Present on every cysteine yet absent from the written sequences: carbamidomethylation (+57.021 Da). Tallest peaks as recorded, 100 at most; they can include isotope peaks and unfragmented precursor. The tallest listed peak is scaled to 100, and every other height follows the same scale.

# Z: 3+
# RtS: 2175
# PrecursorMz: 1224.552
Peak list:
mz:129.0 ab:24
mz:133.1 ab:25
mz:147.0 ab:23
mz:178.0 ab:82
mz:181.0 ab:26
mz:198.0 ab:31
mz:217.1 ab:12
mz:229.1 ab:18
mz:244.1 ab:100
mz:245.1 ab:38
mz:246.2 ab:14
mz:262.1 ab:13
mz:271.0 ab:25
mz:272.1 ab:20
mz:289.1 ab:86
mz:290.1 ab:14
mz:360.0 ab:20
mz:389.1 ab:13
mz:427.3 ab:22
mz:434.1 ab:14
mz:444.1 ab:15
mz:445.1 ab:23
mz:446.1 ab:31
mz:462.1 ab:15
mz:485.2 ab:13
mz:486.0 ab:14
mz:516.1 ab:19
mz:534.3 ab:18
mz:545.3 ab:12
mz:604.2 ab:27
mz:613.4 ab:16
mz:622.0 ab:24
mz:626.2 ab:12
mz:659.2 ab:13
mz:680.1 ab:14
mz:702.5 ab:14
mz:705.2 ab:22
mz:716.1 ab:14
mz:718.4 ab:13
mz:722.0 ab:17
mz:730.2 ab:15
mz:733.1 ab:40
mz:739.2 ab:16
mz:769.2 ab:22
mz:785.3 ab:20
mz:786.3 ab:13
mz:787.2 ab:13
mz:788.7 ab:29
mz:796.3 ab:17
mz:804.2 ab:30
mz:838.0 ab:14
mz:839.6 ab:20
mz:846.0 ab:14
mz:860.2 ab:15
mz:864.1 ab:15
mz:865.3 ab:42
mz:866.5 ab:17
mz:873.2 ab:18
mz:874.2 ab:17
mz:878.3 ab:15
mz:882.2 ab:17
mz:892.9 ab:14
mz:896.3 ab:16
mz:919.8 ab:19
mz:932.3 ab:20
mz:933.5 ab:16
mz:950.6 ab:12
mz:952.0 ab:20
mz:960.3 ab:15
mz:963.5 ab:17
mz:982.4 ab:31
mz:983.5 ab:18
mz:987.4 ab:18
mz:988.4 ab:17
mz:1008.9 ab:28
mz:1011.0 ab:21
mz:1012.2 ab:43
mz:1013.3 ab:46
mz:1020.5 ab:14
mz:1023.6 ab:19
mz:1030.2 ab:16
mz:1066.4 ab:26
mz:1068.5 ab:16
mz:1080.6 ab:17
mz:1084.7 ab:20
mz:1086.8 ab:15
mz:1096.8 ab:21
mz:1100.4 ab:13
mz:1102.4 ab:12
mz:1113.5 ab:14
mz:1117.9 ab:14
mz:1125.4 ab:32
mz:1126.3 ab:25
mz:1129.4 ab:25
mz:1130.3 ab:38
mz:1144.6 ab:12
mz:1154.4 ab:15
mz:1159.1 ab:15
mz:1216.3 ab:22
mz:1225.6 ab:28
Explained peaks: 147.0 -> y1 | 244.1 -> y2 | 446.1 -> y4 | 545.3 -> y5 | 705.2 -> y6 | 865.3 -> y7 | 1012.2 -> y8 | 1125.4 -> y9 | 1084.7 -> y19^2+ | 289.1 -> b2 | 604.2 -> b5 | 733.1 -> b6 | 804.2 -> b7 | 702.5 -> b13^2+ | 982.4 -> b18^2+ | 129.0 -> y1-H2O | 271.0 -> b2-H2O | 716.1 -> b6-NH3 | 932.3 -> b9 or b17^2+ | 866.5 -> y7 M+1 | 1126.3 -> y9 M+1
Likeliest peptide: CQPFAEAGAEVKDTPM(+15.99)DVVEAADVIFCCVSDPK 99%
Mods: oxidation on M16; Calculated monoisotopic mass: 3670.6300 Da; Explained intensity: 31%; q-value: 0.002; Protein match: Cytokine-like nuclear factor N-PAC (Ndf, Q8T079); Protein positions: 351-383; Species: Drosophila melanogaster; Measured neutral mass: 3670.634 Da; Stretches of unproven order: C1-Q2, P3-A5, G8-D13, P15-V18, V19-V24, S30-D31

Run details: Species listed for the study: Drosophila melanogaster and Homo sapiens. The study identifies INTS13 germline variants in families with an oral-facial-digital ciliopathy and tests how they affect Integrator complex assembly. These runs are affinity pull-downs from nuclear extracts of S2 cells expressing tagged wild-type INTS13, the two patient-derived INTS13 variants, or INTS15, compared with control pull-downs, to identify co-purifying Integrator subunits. Sample conditions: strain: S2. enzyme=trypsin. Acquisition was done on Orbitrap Fusion. MS2 resolution: low (0.5 m/z tolerance).